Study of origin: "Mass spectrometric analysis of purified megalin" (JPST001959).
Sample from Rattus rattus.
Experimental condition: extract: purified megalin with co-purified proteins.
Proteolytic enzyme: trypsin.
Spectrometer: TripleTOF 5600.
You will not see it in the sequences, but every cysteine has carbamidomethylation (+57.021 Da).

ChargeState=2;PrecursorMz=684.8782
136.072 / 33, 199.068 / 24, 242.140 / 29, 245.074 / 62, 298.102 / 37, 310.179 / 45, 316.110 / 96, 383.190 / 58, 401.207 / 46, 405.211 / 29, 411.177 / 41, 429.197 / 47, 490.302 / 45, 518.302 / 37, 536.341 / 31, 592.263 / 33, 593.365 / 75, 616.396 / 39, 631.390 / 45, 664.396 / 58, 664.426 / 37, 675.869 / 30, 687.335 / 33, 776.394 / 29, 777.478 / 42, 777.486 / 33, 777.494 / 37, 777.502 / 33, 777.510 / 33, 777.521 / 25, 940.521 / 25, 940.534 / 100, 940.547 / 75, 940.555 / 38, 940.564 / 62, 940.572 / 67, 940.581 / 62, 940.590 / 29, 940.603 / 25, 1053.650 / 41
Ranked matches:
#1 EDAIYLAGLIYK (confidence 99%)
Modifications: none
Formula: C65H101N13O19
Calculated monoisotopic mass: 1367.7337 Da
Error: +6.0 ppm
Explained intensity: 43%
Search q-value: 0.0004
Protein match: Unconventional myosin-VIIb (Myo7b, F1M885)
Precursor neutral mass: 1367.742 Da
Peak assignments: 245.074 is b2 | 298.102 is b3-H2O | 310.179 is y2 | 316.110 is b3 | 405.211 is internal YLAG | 429.197 is b4 | 536.341 is y4 | 592.263 is b5 | 593.365 is y5 | 664.396 is y6 | 675.869 is precursor-H2O^2+ | 687.335 is b6-H2O | 776.394 is b7 | 777.486 is y7 | 940.547 is y8 | 1053.650 is y9